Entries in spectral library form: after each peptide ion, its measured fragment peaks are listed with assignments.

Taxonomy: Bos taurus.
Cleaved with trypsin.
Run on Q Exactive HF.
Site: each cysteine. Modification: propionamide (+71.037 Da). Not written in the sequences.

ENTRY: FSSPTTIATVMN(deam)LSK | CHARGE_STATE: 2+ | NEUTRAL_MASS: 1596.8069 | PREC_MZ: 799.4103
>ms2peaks
120.081	85 imm F
129.102	42 y1-H2O
136.076	40
138.055	28
147.112	45 y1
159.091	36
168.065	29
171.112	31 internal PT-CO
175.118	23
181.098	22 internal PT-H2O
183.049	20
199.108	42 internal PT
200.141	31
217.097	31 b2-H2O
230.750	22
235.107	25 b2
247.111	60
303.570	70
304.127	24 b3-H2O
583.585	30
638.844	50 y12++
639.337	25
793.417	39 y7
864.451	100 y8
938.431	31
977.527	58 y9
1078.568	51 y10
1276.663	34 y12
Conf.: probable, 85%

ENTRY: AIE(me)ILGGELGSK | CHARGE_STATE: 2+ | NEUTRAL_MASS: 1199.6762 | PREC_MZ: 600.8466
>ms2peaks
84.045	11 imm E-H2O
84.081	10 imm K-NH3
84.489	3
86.097	100 imm L/I
87.056	3
88.040	4
101.071	5
102.055	6 imm E
104.053	7
110.072	13
115.990	3
116.071	66
120.081	12
129.102	17 y1-H2O
130.064	3
130.086	7 y1-NH3
136.076	7
143.117	3 internal LG-CO
147.113	13 y1
157.134	50 a2
159.091	5
171.113	6 internal LG
173.129	8
175.119	12
185.129	26 b2
187.108	6
197.128	5
199.181	6
201.087	3
201.123	9
202.083	3
203.122	7
211.145	14
212.958	12
214.499	3
215.139	6 internal EL-CO
229.118	4
229.154	22 internal IE(me)-CO
231.115	3
234.146	6 y2
239.140	9 internal IE(me)-H2O
240.135	9 internal LGS-H2O
242.150	4
243.133	3 internal EL
244.092	4 internal GGE
246.115	3
257.150	13 internal IE(me)
258.144	10 internal LGS
269.537	3
274.186	4
291.167	16 y3
311.170	3
325.222	5
328.187	84 b3
339.166	4
357.176	4 internal LGGE
370.237	4 internal IE(me)I
396.018	3
403.133	3
404.248	13 y4
413.278	5 a4
439.785	3
441.273	16 b4
442.270	4
447.256	8
499.776	6 y10-H2O++
500.290	3
517.297	3
554.344	3
590.317	17 y6
628.329	3
633.327	4
645.361	4
647.336	80 y7
742.412	6 y8-H2O
758.435	7
760.421	67 y8
762.386	3
779.388	4
829.480	15
873.505	24 y9
926.462	3
1016.557	23 y10
Conf.: probable, 90%

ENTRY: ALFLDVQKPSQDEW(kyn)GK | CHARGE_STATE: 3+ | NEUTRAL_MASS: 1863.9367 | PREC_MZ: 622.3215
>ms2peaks
129.102	30 y1-H2O
130.086	7 y1-NH3
136.075	11
136.236	4
143.117	4
146.251	5
147.112	14 y1
157.133	69 a2
165.102	7
173.128	9
175.119	10
181.059	5
185.128	41 b2
187.107	13 y2-NH3
187.144	9
199.180	14
201.123	7
204.134	10 y2
215.102	9 internal DV
215.138	7
227.176	10
228.133	20 internal VQ
233.164	43 internal LF-CO
239.150	12
240.133	19
244.091	7 internal QD
257.161	9 internal QK
261.159	19 internal LF
276.134	16
287.175	13
303.578	5
328.187	6 internal LDV
332.197	21 b3
340.151	6
343.160	15 internal DVQ
347.227	5
376.186	24 internal FLD
376.434	5
394.210	7 y3
419.269	8
435.763	5
447.260	8
456.245	5 internal LDVQ
475.713	7 y8++
523.251	7 y4
539.760	8 y9++
540.262	8 y9++ isotope
547.331	6
589.330	8
594.784	8 y10-H2O++
595.281	9 y10-NH3++
647.203	5
653.327	8 y11++
653.824	13 y11++ isotope
660.414	6
662.309	10
710.837	36 y12++
767.375	34 y13++
774.441	8
775.435	14
780.330	19
790.376	7
840.912	32 y14++
853.360	9 y7
903.483	7
932.407	6 y8-H2O
950.420	100 y8
1078.509	11 y9
1079.517	11 y9 isotope
Conf.: probable, 90%